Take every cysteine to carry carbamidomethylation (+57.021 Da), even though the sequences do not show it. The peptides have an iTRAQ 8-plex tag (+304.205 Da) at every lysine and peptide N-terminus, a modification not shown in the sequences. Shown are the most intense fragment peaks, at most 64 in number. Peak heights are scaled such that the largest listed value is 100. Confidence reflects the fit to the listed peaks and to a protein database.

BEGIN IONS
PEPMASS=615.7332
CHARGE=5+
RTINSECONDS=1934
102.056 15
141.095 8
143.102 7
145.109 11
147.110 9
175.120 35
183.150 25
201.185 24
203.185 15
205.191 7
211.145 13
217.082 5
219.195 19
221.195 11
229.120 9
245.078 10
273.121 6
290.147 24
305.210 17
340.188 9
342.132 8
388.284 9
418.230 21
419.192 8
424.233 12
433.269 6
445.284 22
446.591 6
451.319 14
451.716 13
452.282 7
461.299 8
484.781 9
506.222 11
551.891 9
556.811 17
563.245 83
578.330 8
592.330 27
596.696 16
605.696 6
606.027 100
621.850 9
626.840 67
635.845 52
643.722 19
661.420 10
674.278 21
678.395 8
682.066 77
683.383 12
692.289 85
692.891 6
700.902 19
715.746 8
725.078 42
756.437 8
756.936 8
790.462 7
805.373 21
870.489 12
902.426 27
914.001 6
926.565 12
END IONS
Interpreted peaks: 175.120 (y1) | 290.147 (y2) | 419.192 (y3) | 506.222 (y4) | 563.245 (y5) | 692.289 (y6) | 805.373 (y7) | 902.426 (y8) | 451.716 (y8²⁺) | 433.269 (b1) | 484.781 (b5²⁺) | 556.811 (b7²⁺) | 592.330 (b8²⁺) | 635.845 (b9²⁺) | 424.233 (b9³⁺) | 606.027 (b11³⁺) | 643.722 (b12³⁺) | 682.066 (b13³⁺) | 725.078 (b14³⁺) | 273.121 (y2-NH3) | 674.278 (y6-H2O) | 626.840 (b9-H2O²⁺) | 683.383 (b10-H2O²⁺) | 183.150 (int(PL-CO)) | 211.145 (int(PL)) | 217.082 (int(ES)) | 229.120 (int(ID)) | 245.078 (int(DE)) | 340.188 (int(EPL)) | 342.132 (int(DEP)) | 661.420 (int(KID)) | 790.462 (int(KIDE)) | 102.056 (E immonium) | 305.210 (intact tag)
Rank 1: QIRHESGASIKIDEPLEGSEDR (secure, 99%)
Modified residues: only the fixed ones | Precursor error: +1.4 ppm | Cleavages seen: 16 of 21 | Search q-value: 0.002 | Protein: Heterogeneous nuclear ribonucleoprotein K (Hnrnpk, P61980) | Protein positions: 412-433 | Observed mass: 3073.630 Da

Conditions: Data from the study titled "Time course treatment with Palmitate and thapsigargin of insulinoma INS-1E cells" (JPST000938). Source species: Rattus rattus. Sample conditions: material: INS-1E insulinoma cells; strain: INS-1E. Cleavage enzyme: trypsin. How were the spectra acquired? On LTQ Orbitrap Velos, using HCD.